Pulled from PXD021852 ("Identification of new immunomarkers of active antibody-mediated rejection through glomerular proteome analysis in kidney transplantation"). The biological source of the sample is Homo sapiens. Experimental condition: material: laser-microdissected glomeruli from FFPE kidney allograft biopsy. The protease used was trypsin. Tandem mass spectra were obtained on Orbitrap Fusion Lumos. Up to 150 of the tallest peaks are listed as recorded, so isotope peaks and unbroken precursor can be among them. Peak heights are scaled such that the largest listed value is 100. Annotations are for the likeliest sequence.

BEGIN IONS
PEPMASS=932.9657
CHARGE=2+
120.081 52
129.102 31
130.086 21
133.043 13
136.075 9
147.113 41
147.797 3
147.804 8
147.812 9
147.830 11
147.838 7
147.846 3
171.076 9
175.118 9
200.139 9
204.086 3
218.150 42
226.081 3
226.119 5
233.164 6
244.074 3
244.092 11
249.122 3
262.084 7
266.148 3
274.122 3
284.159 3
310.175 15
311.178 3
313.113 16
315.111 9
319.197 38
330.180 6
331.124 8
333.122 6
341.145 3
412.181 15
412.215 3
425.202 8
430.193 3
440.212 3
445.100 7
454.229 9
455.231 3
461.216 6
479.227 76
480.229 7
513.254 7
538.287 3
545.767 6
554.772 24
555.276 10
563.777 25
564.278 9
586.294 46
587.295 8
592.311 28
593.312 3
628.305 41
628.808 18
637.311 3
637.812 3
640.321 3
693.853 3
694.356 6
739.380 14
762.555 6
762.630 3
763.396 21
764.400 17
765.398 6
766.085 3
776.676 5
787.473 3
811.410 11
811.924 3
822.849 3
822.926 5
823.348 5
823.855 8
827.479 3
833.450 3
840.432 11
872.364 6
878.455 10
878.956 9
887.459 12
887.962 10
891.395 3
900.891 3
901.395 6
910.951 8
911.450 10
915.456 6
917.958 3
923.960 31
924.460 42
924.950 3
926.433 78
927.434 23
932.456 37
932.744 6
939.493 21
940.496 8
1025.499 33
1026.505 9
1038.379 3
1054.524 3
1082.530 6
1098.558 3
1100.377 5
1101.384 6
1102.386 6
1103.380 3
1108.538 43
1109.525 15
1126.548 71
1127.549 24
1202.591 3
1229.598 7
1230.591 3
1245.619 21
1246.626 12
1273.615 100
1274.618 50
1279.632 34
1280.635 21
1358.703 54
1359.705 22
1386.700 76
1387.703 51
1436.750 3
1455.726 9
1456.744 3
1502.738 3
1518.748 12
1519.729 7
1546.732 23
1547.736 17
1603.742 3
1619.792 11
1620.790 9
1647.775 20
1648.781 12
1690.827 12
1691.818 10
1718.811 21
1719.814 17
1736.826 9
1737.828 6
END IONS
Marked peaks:
- 120.081: immonium F
- 129.102: y1-H2O
- 130.086: y1-NH3
- 133.043: immonium C(cam)
- 147.113: y1
- 200.139: y2-H2O
- 218.150: y2
- 226.081: b2-H2O
- 226.119: int. PGA
- 244.074: int. C(cam)T-H2O
- 244.092: b2
- 249.122: int. TF
- 262.084: int. C(cam)T
- 274.122: int. IC(cam)
- 313.113: b3-H2O
- 315.111: int. C(cam)TA-H2O
- 319.197: y3
- 331.124: b3
- 333.122: int. C(cam)TA
- 341.145: int. PGAD
- 412.181: b4-H2O
- 430.193: b4
- 440.212: int. PGADV
- 461.216: y4-H2O
- 479.227: y4
- 480.229: y4 isotope
- 513.254: b10++
- 554.772: b11-H2O++
- 555.276: b11-H2O++ isotope
- 563.777: b11++
- 564.278: b11++ isotope
- 586.294: b5
- 587.295: b5 isotope
- 592.311: y5
- 593.312: y5 isotope
- 628.305: b12-H2O++
- 628.808: b12-H2O++ isotope
- 637.311: b12++
- 637.812: b12++ isotope
- 640.321: y12++
- 693.853: b13++
- 739.380: y6
- 811.410: b8
- 840.432: y7
- 923.960: precursor-H2O++
- 924.460: precursor-H2O++ isotope
- 926.433: b9
- 927.434: b9 isotope
- 939.493: y8
- 940.496: y8 isotope
- 1025.499: b10
- 1026.505: b10 isotope
- 1054.524: y9
- 1098.558: a11
- 1108.538: b11-H2O
- 1109.525: b11-NH3
- 1126.548: b11
- 1127.549: b11 isotope
- 1245.619: a12
- 1246.626: a12 isotope
- 1273.615: b12
- 1274.618: b12 isotope
- 1279.632: y12
- 1280.635: y12 isotope
- 1358.703: a13
- 1359.705: a13 isotope
- 1386.700: b13
- 1387.703: b13 isotope
- 1546.732: b14
- 1547.736: b14 isotope
- 1619.792: a15
- 1620.790: a15 isotope
- 1647.775: b15
- 1648.781: b15 isotope
- 1690.827: a16
- 1691.818: a16 isotope
- 1718.811: b16
- 1719.814: b16 isotope
Proposed peptide: (fo)-SQSVRPGADVTFIC(cam)TAK (prob. 65%) / S(fo)QSVRPGADVTFIC(cam)TAK (prob. 20%)
Too few site-determining ions to place the modification firmly.
Protein: Basement membrane-specific heparan sulfate proteoglycan core protein (HSPG2, P98160) | Species: Homo sapiens | Measured neutral mass: 1863.917 Da